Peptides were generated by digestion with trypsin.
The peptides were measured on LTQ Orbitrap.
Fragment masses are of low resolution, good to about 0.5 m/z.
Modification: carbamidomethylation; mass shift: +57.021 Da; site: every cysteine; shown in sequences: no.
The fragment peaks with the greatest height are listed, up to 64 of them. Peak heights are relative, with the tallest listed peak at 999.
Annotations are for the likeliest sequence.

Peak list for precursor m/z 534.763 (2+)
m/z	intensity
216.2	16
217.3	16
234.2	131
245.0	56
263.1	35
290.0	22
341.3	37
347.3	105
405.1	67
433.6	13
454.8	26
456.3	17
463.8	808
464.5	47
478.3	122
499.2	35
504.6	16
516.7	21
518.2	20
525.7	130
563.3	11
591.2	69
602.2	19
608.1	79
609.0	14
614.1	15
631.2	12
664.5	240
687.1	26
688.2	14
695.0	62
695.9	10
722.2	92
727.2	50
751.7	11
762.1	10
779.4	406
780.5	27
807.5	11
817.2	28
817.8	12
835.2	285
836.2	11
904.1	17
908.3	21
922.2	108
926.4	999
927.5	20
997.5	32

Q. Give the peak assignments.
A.
234.2,y2
347.3,y3
478.3,y4
664.5,y5
779.4,y6
926.4,y7
463.8,y7²⁺
997.5,y8
499.2,y8²⁺
405.1,b4
591.2,b5
722.2,b6
835.2,b7
922.2,b8
908.3,y7-H2O
454.8,y7-H2O²⁺
525.7,parent-H2O²⁺
780.5,y6 iso1
836.2,b7 iso1
927.5,y7 iso1

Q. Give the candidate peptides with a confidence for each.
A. AAFDWMLSK
Assignment confidence: very strong, 99%

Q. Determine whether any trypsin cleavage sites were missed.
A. None.